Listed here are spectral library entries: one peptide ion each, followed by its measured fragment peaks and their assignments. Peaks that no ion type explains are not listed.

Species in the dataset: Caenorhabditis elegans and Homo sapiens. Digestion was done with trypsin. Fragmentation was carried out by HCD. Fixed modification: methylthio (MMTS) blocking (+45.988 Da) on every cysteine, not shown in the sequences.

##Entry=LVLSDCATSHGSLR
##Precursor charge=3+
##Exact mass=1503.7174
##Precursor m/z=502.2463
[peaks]
110.072/11% = imm(H)
175.119/25% = y1+
185.165/100% = a2+
213.160/33% = b2+
316.150/5% = int LSD
432.256/15% = y4+
489.218/9% = y9++
546.729/4% = y10++
569.313/14% = y5+
590.245/12% = y11++
656.346/25% = y6+
757.393/27% = y7+
828.430/19% = y8+
977.426/15% = y9+
1092.451/12% = y10+
1179.478/12% = y11+
Match confidence: 0.99